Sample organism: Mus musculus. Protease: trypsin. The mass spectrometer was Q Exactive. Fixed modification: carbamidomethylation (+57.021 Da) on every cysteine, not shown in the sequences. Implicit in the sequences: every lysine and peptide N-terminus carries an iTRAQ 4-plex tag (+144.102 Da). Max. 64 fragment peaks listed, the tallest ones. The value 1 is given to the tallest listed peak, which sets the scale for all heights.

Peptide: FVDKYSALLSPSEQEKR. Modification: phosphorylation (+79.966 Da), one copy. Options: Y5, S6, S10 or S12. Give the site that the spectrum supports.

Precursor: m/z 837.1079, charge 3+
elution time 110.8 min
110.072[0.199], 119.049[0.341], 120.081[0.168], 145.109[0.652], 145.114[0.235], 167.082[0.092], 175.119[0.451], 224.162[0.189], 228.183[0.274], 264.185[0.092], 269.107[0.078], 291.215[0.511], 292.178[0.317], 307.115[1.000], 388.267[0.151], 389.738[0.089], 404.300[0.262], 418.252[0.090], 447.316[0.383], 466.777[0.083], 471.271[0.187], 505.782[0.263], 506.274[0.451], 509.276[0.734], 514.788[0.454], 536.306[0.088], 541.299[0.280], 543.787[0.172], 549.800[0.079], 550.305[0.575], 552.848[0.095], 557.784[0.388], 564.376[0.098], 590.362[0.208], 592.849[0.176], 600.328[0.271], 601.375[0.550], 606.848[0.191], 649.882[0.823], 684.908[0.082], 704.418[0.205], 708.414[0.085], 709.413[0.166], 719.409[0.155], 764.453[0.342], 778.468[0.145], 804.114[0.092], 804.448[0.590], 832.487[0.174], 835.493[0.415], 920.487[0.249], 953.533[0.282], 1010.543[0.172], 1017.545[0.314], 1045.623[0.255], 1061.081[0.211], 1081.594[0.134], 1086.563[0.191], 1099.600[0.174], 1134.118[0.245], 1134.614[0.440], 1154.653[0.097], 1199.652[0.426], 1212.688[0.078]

The modification sits at S10, so the peptide is FVDKYSALLS[Phospho]PSEQEKR. A fit to y7^2 at 509.276, y6 at 920.487 and y7 at 1017.545 is obtained with S10 and not with S12. Localization to S10 is in line with b6^2 at 514.788, b7^2 at 550.305 and b8^2 at 606.848; localization to S6 is not. Ion(s) b6^2 at 514.788, b7^2 at 550.305 and b8^2 at 606.848: match for S10, no match for Y5.

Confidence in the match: high, 99%
Interpreted peaks:
| m/z | ion |
|---|---|
| 120.081 | immonium F |
| 145.109 | intact tag |
| 175.119 | y1 |
| 224.162 | y2^2 |
| 264.185 | a1 |
| 292.178 | b1 |
| 389.738 | b4^2 |
| 447.316 | y2 |
| 471.271 | b5^2 |
| 505.782 | b6-18^2 |
| 506.274 | b3 |
| 509.276 | y7^2 |
| 514.788 | b6^2 |
| 541.299 | b7-18^2 |
| 543.787 | y8-98^2 |
| 550.305 | b7^2 |
| 600.328 | y9-98^2 |
| 606.848 | b8^2 |
| 704.418 | y4 |
| 778.468 | b4 |
| 804.448 | parent-98^3 |
| 920.487 | y6 |
| 953.533 | y14-98^2 |
| 1017.545 | y7 |
| 1081.594 | b7-18 |
| 1086.563 | y8-98 |
| 1099.600 | b7 |
| 1199.652 | y9-98 |
| 1212.688 | b8 |